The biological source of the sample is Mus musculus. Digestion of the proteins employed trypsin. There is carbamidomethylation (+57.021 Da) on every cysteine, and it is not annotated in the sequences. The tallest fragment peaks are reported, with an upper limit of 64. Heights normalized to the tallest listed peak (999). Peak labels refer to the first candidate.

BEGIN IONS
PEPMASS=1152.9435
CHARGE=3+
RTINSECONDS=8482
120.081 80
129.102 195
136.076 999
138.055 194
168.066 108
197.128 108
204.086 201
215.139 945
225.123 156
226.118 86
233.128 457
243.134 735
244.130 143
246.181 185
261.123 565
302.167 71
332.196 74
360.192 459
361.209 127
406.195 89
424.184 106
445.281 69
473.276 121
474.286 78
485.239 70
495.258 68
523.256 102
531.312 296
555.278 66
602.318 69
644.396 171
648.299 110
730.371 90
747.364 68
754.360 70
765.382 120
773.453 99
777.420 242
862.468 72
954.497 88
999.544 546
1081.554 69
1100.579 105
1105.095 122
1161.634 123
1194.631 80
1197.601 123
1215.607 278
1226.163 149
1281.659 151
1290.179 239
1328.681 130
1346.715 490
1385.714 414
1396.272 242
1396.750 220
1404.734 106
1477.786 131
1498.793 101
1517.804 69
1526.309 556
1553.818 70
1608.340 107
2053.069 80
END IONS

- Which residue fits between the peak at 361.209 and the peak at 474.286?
  The separation is 113.077, consistent with leucine or isoleucine (L/I) at residue mass 113.084.

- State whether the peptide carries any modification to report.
  Yes, list formylation on S20.

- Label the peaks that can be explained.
  246.181 = y2 +KV, 361.209 = y3 +D, 474.286 = y4 +L, 531.312 = y5 +G, 644.396 = y6 +L, 999.544 = y9 +PEE, 1100.579 = y10 +T, 1215.607 = y11 +S[Formyl], 1328.681 = y12 +I, 1385.714 = y13 +G, 1498.793 = y14 +L, 2053.069 = y19, 1105.095 = y20^2 +R, 1161.634 = y21^2 +L, 1226.163 = y22^2 +E, 1290.179 = y23^2 +Q, 1346.715 = y24^2 +I, 1396.272 = y25^2 +V, 1477.786 = y26^2 +Y, 1526.309 = y27^2 +P, 243.134 = b2 +EI, 406.195 = b3 +Y, 765.382 = b6 +PYV, 1404.734 = b11, 1197.601 = y11-H2O, 1281.659 = y23-NH3^2, 1517.804 = y27-NH3^2, 225.123 = b2-H2O, 485.239 = b4-H2O, 648.299 = b5-H2O, 747.364 = b6-H2O, 215.139 = a2, 233.128 = int. YP-CO, 244.130 = int. DK, 261.123 = int. YP, 360.192 = int. PYV, 424.184 = int. YPY, 473.276 = int. PYVI, 523.256 = int. YPYV, 555.278 = int. PTLNE, 730.371 = int. PYVIQE, 136.076 = imm. Y

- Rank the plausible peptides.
  EIYPYVIQELRPTLNELGIS[Formyl]TPEELGLDKV 0.85